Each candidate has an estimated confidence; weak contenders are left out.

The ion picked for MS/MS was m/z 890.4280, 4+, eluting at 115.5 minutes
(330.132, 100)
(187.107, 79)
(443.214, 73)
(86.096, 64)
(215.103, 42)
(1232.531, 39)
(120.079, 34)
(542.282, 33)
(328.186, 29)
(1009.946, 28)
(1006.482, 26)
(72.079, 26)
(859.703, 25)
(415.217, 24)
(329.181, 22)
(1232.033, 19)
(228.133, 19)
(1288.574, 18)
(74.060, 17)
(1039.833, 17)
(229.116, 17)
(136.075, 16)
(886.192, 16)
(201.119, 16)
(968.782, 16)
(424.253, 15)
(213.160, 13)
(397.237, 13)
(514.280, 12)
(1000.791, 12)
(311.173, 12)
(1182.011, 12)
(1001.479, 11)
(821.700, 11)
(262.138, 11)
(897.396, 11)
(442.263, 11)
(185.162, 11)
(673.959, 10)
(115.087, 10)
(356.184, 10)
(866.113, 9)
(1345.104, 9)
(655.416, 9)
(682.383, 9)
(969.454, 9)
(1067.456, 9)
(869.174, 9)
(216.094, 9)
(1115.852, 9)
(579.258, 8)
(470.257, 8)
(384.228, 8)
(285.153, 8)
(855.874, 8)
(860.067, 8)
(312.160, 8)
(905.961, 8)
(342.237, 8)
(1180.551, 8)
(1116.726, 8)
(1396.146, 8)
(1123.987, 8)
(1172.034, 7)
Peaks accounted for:
74.060	y1(2+) +K
262.138	y2 +D
579.258	y15(3+)
1009.946	y18(2+) +PEG
1067.456	y19(2+) +D
1123.987	y20(2+) +I
1232.033	y22(2+) +TD
821.700	y22(3+)
1288.574	y23(2+) +I
1345.104	y24(2+) +L
968.782	y26(3+) +NT
1006.482	y27(3+) +L
215.103	b2 +DV
330.132	b3 +D
443.214	b4 +L
542.282	b5 +V
187.107	a2
415.217	a4
213.160	internal LV
228.133	internal LN
311.173	internal LNT-H2O
328.186	internal VDL
329.181	internal LNT
442.263	internal LNTL
72.079	imm. V
86.096	imm. L/I
120.079	imm. F
136.075	imm. Y
1232.531	y22(2+) iso1
Shortlist:
#1 DVDLVLNTLITDIDPEGHTVTAHDGTEFDYDK (0.90)
Theoretical neutral mass: 3557.6686 Da | Intensity explained: 68% | Bond coverage: 14 of 31 | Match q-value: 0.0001 | Organism: Haloferax mediterranei | Residues whose order the peaks leave open: D1-V2, N7-T8, T11-D12, P15-G17, H18-Y30

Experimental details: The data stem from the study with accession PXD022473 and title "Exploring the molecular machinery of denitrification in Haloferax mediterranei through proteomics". Biological source: Haloferax mediterranei ATCC 33500. Experimental condition: strain: R-4 (ATCC 33500); material: membrane fraction (detergent micelles); genotype: wild type; treatment: anaerobic with 50 mM nitrate (denitrifying); time: 6 days anaerobic incubation; medium: 20% salt water with 0.5% yeast extract; extract: Triton X-100 solubilised membrane proteins; method: reversed-phase peptide LC, positive ESI QTOF, Auto MS/MS. The digestion used trypsin. The experiment used CID for fragmentation.